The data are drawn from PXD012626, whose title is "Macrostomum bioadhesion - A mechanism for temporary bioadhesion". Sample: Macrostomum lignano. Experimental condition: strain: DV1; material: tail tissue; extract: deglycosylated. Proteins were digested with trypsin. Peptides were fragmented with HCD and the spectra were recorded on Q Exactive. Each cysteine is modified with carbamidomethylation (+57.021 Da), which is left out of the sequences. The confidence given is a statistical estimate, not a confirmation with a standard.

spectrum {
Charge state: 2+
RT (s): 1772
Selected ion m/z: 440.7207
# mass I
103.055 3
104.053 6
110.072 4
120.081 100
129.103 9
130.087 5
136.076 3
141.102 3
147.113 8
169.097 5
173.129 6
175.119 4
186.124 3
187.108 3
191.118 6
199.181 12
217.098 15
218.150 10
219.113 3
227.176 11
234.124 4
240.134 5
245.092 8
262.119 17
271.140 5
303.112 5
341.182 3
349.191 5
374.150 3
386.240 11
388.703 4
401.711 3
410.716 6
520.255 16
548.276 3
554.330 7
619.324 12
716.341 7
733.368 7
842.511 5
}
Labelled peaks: 147.11 (y1), 218.15 (y2), 349.19 (y3), 520.26 (y5), 619.32 (y6), 733.37 (y7), 262.12 (b2), 129.10 (y1-H2O), 130.09 (y1-NH3), 716.34 (y7-NH3), 245.09 (b2-NH3), 234.12 (a2), 271.14 (int NVG), 303.11 (int GNM), 374.15 (int GNMA), 104.05 (imm. M), 120.08 (imm. F)
Sequence: FNVGNMAK
Posterior probability: 99%
Other possibilities: -
Modifications: none | Formula: C38H61N11O11S | Monoisotopic mass: 879.4273 Da | Mass error: -0.5 ppm | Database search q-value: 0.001